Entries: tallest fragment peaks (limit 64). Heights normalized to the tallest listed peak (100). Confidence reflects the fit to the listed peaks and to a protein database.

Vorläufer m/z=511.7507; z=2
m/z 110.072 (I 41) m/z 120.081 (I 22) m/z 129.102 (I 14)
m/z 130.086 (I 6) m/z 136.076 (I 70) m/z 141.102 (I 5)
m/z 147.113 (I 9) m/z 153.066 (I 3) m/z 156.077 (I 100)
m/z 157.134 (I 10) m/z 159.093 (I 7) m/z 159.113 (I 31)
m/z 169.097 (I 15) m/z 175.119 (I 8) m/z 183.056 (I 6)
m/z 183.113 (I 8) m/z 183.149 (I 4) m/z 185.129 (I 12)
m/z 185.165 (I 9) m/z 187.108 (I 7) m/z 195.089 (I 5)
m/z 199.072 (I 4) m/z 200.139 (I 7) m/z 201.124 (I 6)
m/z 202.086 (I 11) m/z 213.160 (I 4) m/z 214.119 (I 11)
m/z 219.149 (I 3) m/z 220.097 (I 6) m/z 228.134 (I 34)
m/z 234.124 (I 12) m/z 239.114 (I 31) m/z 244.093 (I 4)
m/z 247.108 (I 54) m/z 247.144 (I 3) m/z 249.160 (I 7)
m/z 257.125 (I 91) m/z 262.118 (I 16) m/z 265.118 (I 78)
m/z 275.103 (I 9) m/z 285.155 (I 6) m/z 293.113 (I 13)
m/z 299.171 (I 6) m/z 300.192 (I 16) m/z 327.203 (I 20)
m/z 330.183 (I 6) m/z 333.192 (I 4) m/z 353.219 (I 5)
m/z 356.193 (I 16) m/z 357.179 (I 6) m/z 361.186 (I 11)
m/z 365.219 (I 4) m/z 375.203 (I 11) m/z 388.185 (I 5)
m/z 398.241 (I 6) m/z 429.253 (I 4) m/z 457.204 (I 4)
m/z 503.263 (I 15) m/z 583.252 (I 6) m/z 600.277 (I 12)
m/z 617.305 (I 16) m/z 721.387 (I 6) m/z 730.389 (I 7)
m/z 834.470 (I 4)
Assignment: EYLNFVTH (99%)
Formula: C48H67N11O14
Backbone bonds with an ion: 6 of 7
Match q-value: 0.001
Precursor neutral mass: 1021.487 Da
Explained peaks:
156.077  y1
257.125  y2
265.118  a2
136.076  immonium Y
110.072  immonium H
228.134  internal LN
239.114  y2-H2O
120.081  immonium F
356.193  y3
262.118  internal NF
617.305  y5
503.263  y4
293.113  b2
234.124  internal NF-CO
600.277  y5-NH3
361.186  internal NFV
375.203  internal LNF
275.103  b2-H2O
183.113  internal VT-H2O
730.389  y6
200.139  internal LN-CO
201.124  internal VT
388.185  b3-H2O
219.149  internal FV-CO
247.144  internal FV

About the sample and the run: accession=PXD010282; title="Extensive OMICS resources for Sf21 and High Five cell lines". Organisms in this study: Spodoptera frugiperda and Trichoplusia ni. Recorded for this sample: strain: Sf21; material: cells; extract: tryptic peptides, high pH reversed-phase prefractionated; method: MaxQuant Andromeda peak list, HCD FTMS. The enzyme used for digestion was trypsin. The software merged each recognised isotope cluster into one peak at charge 1.